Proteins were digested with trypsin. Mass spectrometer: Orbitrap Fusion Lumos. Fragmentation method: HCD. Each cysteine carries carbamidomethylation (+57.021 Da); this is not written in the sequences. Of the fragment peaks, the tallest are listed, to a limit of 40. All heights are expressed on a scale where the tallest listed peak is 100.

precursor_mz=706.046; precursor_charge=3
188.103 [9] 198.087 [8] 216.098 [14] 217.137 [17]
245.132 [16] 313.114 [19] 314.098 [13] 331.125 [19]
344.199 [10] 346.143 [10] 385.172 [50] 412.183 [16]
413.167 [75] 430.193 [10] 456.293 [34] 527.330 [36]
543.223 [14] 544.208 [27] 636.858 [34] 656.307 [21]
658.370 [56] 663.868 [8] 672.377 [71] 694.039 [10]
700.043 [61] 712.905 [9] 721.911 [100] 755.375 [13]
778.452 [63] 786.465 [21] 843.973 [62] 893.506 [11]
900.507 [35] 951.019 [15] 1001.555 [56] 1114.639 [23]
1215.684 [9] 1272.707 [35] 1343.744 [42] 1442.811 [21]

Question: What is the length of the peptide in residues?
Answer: Residue count: 20.

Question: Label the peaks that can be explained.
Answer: [(456.293, "y4"), (527.330, "y5"), (658.370, "y6"), (786.465, "y7"), (900.507, "y8"), (1001.555, "y9"), (1114.639, "y10"), (1215.684, "y11"), (1272.707, "y12"), (636.858, "y12(2+)"), (1343.744, "y13"), (672.377, "y13(2+)"), (1442.811, "y14"), (721.911, "y14(2+)"), (778.452, "y15(2+)"), (843.973, "y16(2+)"), (893.506, "y17(2+)"), (951.019, "y18(2+)"), (216.098, "b2"), (331.125, "b3"), (430.193, "b4"), (663.868, "y13-NH3(2+)"), (712.905, "y14-H2O(2+)"), (198.087, "b2-H2O"), (313.114, "b3-H2O"), (314.098, "b3-NH3"), (412.183, "b4-H2O"), (413.167, "b4-NH3"), (543.223, "b5-H2O"), (544.208, "b5-NH3"), (656.307, "b6-H2O"), (755.375, "b7-H2O"), (188.103, "a2"), (700.043, "prec-H2O(3+)"), (217.137, "MI-CO internal"), (245.132, "MI internal"), (344.199, "VMI internal"), (346.143, "DVM internal")]

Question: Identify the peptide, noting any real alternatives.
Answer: QSDVMIVAGTLTNKMAPALR
Chance of being right: 0.99
Runners-up: n/a

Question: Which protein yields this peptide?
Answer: NADH-ubiquinone oxidoreductase-like protein (CTHT_0046020, G0S9I6, Chaetomium thermophilum), residues 133 to 152.

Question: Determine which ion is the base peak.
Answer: The peak at m/z 721.911 is the ion y14(2+), which here means the last 14 residues (VAGTLTNKMAPALR), charge 2+.